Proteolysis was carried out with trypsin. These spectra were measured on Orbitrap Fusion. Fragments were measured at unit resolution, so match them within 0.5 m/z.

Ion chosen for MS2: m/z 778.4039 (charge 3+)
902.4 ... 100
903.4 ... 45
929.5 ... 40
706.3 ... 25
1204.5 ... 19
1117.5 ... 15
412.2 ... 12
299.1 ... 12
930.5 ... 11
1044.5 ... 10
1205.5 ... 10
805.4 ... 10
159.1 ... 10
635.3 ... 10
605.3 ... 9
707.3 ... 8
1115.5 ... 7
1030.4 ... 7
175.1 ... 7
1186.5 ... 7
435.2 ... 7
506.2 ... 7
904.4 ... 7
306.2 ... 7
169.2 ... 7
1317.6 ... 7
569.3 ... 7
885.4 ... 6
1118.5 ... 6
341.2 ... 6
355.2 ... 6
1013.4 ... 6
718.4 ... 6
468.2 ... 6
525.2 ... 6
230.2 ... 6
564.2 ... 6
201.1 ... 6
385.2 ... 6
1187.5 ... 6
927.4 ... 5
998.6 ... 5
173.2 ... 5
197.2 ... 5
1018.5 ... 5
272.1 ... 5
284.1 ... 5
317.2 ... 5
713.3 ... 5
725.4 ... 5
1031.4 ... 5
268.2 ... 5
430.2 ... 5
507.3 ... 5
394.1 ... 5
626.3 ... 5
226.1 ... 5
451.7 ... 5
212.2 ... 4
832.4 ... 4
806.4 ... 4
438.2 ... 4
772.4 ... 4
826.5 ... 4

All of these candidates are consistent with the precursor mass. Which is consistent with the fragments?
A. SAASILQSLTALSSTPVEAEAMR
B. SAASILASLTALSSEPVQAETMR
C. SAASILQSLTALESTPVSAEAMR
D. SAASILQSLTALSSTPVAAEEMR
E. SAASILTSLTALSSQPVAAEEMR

The answer is E. The number of matched b and y ions is 12 for A, 8 for B, 9 for C, 14 for D and 17 for E.

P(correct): 0.99
Peak labels: y8 = 902.4 | y8 iso1 = 903.4 | y6 = 706.3 | y11 = 1204.5 | y10 = 1117.5 | b5-H2O = 412.2 | b4-H2O = 299.1 | y11 iso1 = 1205.5 | y7 = 805.4 | b2 = 159.1 | y5 = 635.3 | y6 iso1 = 707.3 | y9 = 1030.4 | y1 = 175.1 | y11-H2O = 1186.5 | y3 = 435.2 | y2 = 306.2 | y12 = 1317.6 | y10 iso1 = 1118.5 | y9-NH3 = 1013.4 | b6-H2O = 525.2 | b3 = 230.2 | y4 = 564.2 | b10-H2O = 927.4 | b11-H2O = 998.6 | b4 = 317.2 | b8-H2O = 713.3 | y9 iso1 = 1031.4 | b5 = 430.2 | b7-H2O = 626.3 | y8²⁺ = 451.7 | b3-H2O = 212.2 | y7 iso1 = 806.4 | b9-H2O = 826.5